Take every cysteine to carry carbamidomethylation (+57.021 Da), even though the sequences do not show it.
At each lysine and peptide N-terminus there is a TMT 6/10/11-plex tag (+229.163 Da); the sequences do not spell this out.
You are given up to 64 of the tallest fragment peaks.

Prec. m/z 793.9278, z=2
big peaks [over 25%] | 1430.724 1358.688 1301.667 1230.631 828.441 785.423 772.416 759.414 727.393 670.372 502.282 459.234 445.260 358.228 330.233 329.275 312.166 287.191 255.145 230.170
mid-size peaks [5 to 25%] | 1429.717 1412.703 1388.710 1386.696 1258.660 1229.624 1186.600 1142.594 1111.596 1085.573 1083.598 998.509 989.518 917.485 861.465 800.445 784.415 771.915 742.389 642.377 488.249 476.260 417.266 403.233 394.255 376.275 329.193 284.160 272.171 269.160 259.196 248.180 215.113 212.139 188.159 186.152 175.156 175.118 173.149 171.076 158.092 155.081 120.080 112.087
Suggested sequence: GASGPAGTP(+15.99)GLFGPR - 0.75; another sequence or form - 0.25
Observed mass: 1585.841 Da
Peak identities:
230.170 → whole tag
358.228 → b2+
502.282 → b4+
330.233 → a2+
828.441 → b8+
445.260 → b3+
255.145 → y2-NH3+
287.191 → b1+
727.393 → b7+
312.166 → y3-NH3+
759.414 → y7+
459.234 → y4-NH3+
670.372 → b6+
171.076 → internal-P(+15.99)G
284.160 → internal-P(+15.99)GL
1142.594 → y12+
800.445 → a8+
417.266 → a3+
329.193 → y3+
1229.624 → y13+
1085.573 → y11+
998.509 → b10+
175.118 → y1+
742.389 → y7-NH3+
259.196 → a1+
917.485 → y9+
642.377 → a6+
1111.596 → b11+
1083.598 → a11+
120.080 → imm(F)
272.171 → y2+
476.260 → y4+
112.087 → imm(R-NH3)
1258.660 → b12+
158.092 → y1-NH3+
155.081 → internal-GP
488.249 → internal-P(+15.99)GLFG

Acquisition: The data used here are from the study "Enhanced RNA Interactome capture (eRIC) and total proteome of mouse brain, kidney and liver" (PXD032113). The sample was prepared from Mus musculus. Experimental condition: strain: C57BL/6J; genotype: wild type. Proteins were proteolysed with trypsin. Data acquired on Orbitrap Fusion Lumos.